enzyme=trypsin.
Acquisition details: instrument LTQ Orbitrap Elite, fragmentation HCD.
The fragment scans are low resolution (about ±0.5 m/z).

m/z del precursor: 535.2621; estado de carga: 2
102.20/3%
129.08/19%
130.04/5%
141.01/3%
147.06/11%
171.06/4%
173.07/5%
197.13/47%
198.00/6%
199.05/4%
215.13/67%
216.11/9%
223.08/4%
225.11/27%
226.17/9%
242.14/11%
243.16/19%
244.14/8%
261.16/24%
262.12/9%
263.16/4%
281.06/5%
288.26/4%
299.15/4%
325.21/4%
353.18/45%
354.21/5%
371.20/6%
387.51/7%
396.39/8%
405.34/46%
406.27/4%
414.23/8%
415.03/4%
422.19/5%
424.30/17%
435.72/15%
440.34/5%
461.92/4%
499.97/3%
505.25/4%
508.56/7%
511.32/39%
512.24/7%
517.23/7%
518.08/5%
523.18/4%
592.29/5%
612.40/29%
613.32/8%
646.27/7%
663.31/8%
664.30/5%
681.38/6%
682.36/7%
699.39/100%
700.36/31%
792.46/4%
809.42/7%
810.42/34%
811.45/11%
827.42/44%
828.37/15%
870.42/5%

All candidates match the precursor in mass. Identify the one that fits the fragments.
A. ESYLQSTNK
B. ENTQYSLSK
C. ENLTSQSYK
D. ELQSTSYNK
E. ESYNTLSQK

Pick D, ELQSTSYNK. Compare the matched b and y ions: 4 for A, 3 for B, 4 for C, 12 for D and 2 for E.

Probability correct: 99%
Labelled peaks:
a1: 102.20
y1-H2O: 129.08
y1: 147.06
a2: 215.13
b2-H2O: 225.11
b2: 243.16
y2: 261.16
b3-H2O: 353.18
b3: 371.20
y7²⁺: 414.23
y3: 424.30
b4-H2O: 440.34
y4: 511.32
y4+i: 512.24
y5: 612.40
y5+i: 613.32
b6: 646.27
y6-H2O: 681.38
y6-NH3: 682.36
y6: 699.39
y6+i: 700.36
b7-NH3: 792.46
y7-NH3: 810.42
y7-NH3+i: 811.45
y7: 827.42
y7+i: 828.37